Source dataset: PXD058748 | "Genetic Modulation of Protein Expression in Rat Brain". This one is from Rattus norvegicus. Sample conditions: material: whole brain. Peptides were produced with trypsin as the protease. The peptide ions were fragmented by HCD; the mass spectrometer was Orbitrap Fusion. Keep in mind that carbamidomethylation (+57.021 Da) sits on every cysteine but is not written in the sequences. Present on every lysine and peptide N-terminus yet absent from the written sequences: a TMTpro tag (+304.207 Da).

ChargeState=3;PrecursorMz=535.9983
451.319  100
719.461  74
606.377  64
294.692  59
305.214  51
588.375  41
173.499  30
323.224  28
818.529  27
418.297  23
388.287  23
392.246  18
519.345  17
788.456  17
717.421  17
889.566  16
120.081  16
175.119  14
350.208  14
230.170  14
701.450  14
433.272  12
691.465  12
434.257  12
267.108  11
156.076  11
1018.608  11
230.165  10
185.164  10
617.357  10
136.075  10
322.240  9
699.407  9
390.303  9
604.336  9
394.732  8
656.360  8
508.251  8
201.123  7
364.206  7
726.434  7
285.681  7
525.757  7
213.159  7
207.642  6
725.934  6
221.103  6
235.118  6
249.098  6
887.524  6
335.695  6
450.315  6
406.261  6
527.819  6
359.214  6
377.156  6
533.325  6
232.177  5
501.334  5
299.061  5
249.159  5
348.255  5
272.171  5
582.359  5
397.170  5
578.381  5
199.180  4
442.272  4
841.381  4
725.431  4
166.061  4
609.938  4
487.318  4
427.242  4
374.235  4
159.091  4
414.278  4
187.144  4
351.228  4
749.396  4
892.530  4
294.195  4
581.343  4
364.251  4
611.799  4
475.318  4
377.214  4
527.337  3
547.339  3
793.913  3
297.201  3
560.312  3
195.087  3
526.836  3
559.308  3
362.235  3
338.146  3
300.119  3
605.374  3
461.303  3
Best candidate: LTSLVAEHK (prob. 99%)
Modified residues: only the fixed ones | Elemental formula: C60[13C]14H126N14[15N]4O20 | Bonds covered: 8 of 8 | Precursor neutral mass: 1604.973 Da | Residues whose order the peaks leave open: none
Identified fragments: y1 (451.319); y2 (588.375); y2++ (294.692); y3 (717.421); y3++ (359.214); y4 (788.456); y4++ (394.732); y5 (887.524); b1 (418.297); b2 (519.345); b3 (606.377); b4 (719.461); b5 (818.529); b6 (889.566); b7 (1018.608); y3-H2O (699.407); y3-H2O++ (350.208); b2-H2O (501.334); b4-H2O (701.450); a1 (390.303); a3 (578.381); a4 (691.465); int(LV-CO) (185.164); int(SL) (201.123); int(LV) (213.159); int(EH-H2O) (249.098); int(EH) (267.108); int(AEH) (338.146); cleaved tag (305.214)